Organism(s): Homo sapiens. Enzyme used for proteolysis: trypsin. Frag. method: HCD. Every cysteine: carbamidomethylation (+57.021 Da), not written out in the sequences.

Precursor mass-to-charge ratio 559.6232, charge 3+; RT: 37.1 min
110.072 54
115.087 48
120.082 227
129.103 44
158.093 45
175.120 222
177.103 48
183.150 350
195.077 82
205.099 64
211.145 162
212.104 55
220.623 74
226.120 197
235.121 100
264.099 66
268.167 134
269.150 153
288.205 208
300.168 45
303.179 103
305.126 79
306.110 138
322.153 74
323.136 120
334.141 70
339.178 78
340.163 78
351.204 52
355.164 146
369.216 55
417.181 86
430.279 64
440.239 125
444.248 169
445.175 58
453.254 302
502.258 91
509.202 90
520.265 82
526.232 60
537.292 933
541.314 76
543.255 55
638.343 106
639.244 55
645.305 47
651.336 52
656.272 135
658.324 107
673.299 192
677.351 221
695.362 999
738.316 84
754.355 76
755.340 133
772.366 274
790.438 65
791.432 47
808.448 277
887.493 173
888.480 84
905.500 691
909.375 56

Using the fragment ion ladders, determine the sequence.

The precursor at m/z 559.6232, charge 3+, has a neutral mass of 1675.848 Da.

The y series is read from the C-terminus and starts from water plus a proton (19.018):
y1 175.120: +156.102 = R
y2 303.179: +128.059 = Q
y3 440.239: +137.060 = H
y4 537.292: +97.053 = P
y5 638.343: +101.051 = T
y6 695.362: +57.019 = G
y7 808.448: +113.086 = L/I
y8 905.500: +97.052 = P
Last y -> MH+ (whole peptide): 771.36 = a stretch that the mass alone does not identify

For the b series, read from the N-terminus and start from a proton (1.007):
b2 212.104: +211.097 = a gap (could be N + P, in either order)
b3 340.163: +128.059 = Q
b 526.232: +186.069 = a gap (could be W, or A + D, or E + G, in either order)
b 673.299: +147.067 = F
b 772.366: +99.067 = V

Result: {211.097}Q{186.069}FVPLGTPHQR, incomplete where a mass is shown. L stands for leucine or isoleucine, which have the same mass.

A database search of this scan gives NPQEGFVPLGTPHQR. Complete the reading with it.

211.097 = NP (calculated 211.096)
186.069 = EG (calculated 186.064)
The peptide's calculated mass is 1675.843 Da.

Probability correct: 99%
Annotation: 110.072 = imm. H; 120.082 = imm. F; 158.093 = y1-NH3; 175.120 = y1; 177.103 = int(GF-CO); 183.150 = int(PL-CO); 195.077 = b2-NH3; 205.099 = int(GF); 211.145 = int(PL); 212.104 = b2; 220.623 = y3^2; 226.120 = int(PQ); 235.121 = int(PH); 268.167 = int(PLG); 269.150 = y4^2; 303.179 = y2; 322.153 = b3-H2O; 323.136 = b3-NH3; 334.141 = int(EGF); 339.178 = y6-H2O^2; 340.163 = b3; 355.164 = int(PQE); 369.216 = int(PLGT); 440.239 = y3; 444.248 = y8-H2O^2; 453.254 = y8^2; 509.202 = b5-NH3; 520.265 = y4-NH3; 526.232 = b5; 537.292 = y4; 638.343 = y5; 645.305 = a6; 656.272 = b6-NH3; 658.324 = int(PQEGFV); 673.299 = b6; 677.351 = y6-H2O; 695.362 = y6; 754.355 = b7-H2O; 755.340 = b7-NH3; 772.366 = b7; 790.438 = y7-H2O; 808.448 = y7; 887.493 = y8-H2O; 888.480 = y8-NH3; 905.500 = y8